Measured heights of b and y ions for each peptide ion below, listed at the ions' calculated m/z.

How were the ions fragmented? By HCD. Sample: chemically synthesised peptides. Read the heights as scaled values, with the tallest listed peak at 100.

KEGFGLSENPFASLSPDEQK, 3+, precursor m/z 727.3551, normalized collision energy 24
(147.113, 15) y1,
(258.145, 5) b2,
(275.171, 9) y2,
(308.650, 4) y5²⁺,
(352.167, 6) y6²⁺,
(404.214, 5) y3,
(481.733, 12) b9²⁺,
(530.259, 27) b10²⁺,
(603.793, 12) b11²⁺,
(609.804, 32) y11²⁺,
(616.294, 63) y5,
(632.340, 15) b6,
(639.312, 30) b12²⁺,
(682.828, 19) b13²⁺,
(703.326, 100) y6,
(782.886, 10) b15²⁺,
(816.410, 29) y7,
(848.415, 12) b8,
(903.442, 72) y8,
(962.458, 42) b9,
(974.479, 58) y9

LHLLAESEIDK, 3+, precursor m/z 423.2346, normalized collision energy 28
(147.113, 26) y1,
(251.150, 45) b2,
(252.637, 1) y4²⁺,
(262.140, 59) y2,
(274.681, 3) b5²⁺,
(296.153, 12) y5²⁺,
(339.203, 2) b6²⁺,
(364.234, 77) b3,
(375.224, 62) y3,
(382.719, 1) b7²⁺,
(477.318, 56) b4,
(504.266, 30) y4,
(548.355, 70) b5,
(591.298, 100) y5,
(677.398, 25) b6,
(720.341, 22) y6,
(764.430, 4) b7,
(791.378, 3) y7,
(893.473, 1) b8

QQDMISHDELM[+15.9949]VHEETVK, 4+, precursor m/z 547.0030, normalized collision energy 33
(147.113, 100) y1,
(246.181, 19) y2,
(257.124, 5) b2,
(347.229, 8) y3,
(371.690, 32) y6²⁺,
(421.224, 18) y7²⁺,
(476.271, 22) y4,
(494.742, 5) y8²⁺,
(494.901, 42) y12³⁺,
(523.912, 83) y13³⁺,
(551.284, 16) y9²⁺,
(561.607, 29) y14³⁺,
(599.264, 18) b10²⁺,
(605.314, 59) y5,
(643.629, 29) y16³⁺,
(673.319, 41) y11²⁺,
(741.848, 26) y12²⁺,
(742.373, 60) y6,
(785.364, 38) y13²⁺,
(841.441, 21) y7

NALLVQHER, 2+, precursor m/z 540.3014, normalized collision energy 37
(175.119, 49) y1,
(186.087, 54) b2,
(299.171, 57) b3,
(304.162, 26) y2,
(334.677, 7) y5²⁺,
(391.219, 12) y6²⁺,
(441.220, 23) y3,
(447.761, 6) y7²⁺,
(569.279, 37) y4,
(668.347, 78) y5,
(781.432, 100) y6,
(894.516, 41) y7

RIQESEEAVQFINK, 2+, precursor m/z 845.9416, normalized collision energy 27
(147.113, 15) y1,
(261.156, 100) y2,
(374.240, 39) y3,
(398.251, 3) b3,
(436.709, 3) b7²⁺,
(472.228, 27) b8²⁺,
(521.308, 37) y4,
(521.762, 52) b9²⁺,
(527.294, 11) b4,
(585.791, 43) b10²⁺,
(614.326, 3) b5,
(649.367, 35) y5,
(659.325, 65) b11²⁺,
(715.867, 13) b12²⁺,
(743.368, 12) b6,
(748.435, 10) y6,
(819.472, 15) y7,
(872.411, 29) b7,
(943.448, 47) b8,
(948.515, 3) y8,
(1042.516, 83) b9,
(1164.589, 4) y10,
(1170.575, 79) b10,
(1317.643, 56) b11,
(1430.727, 50) b12

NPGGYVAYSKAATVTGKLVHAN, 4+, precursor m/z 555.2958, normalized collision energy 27
(133.061, 38) y1,
(204.098, 5) y2,
(212.103, 15) b2,
(341.157, 4) y3,
(420.240, 9) y8²⁺,
(440.225, 3) y4,
(466.268, 5) y14³⁺,
(520.298, 4) y10²⁺,
(520.623, 14) y15³⁺,
(544.302, 24) y16³⁺,
(553.309, 8) y5,
(555.958, 14) b17³⁺,
(577.325, 100) y17³⁺,
(591.336, 15) y12²⁺,
(631.679, 8) y18³⁺,
(650.686, 15) y19³⁺,
(655.383, 5) y13²⁺,
(669.693, 54) y20³⁺,
(698.899, 6) y14²⁺,
(702.044, 21) y21³⁺,
(738.426, 9) y7,
(780.431, 14) y15²⁺,
(815.949, 11) y16²⁺,
(839.473, 6) y8

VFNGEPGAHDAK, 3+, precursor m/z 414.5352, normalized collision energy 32
(147.113, 11) y1,
(218.150, 23) y2,
(247.144, 10) b2,
(333.177, 9) y3,
(348.177, 39) y7²⁺,
(418.208, 1) b4,
(470.236, 13) y4,
(498.231, 1) y10²⁺,
(541.273, 6) y5,
(598.294, 18) y6,
(695.347, 100) y7,
(881.411, 10) y9,
(995.454, 1) y10

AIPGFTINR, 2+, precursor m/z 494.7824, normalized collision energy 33
(175.119, 5) y1,
(185.128, 6) b2,
(289.162, 3) y2,
(325.685, 1) y5²⁺,
(402.246, 9) y3,
(402.722, 100) y7²⁺,
(486.271, 1) b5,
(503.294, 25) y4,
(650.362, 31) y5,
(707.383, 80) y6,
(804.436, 60) y7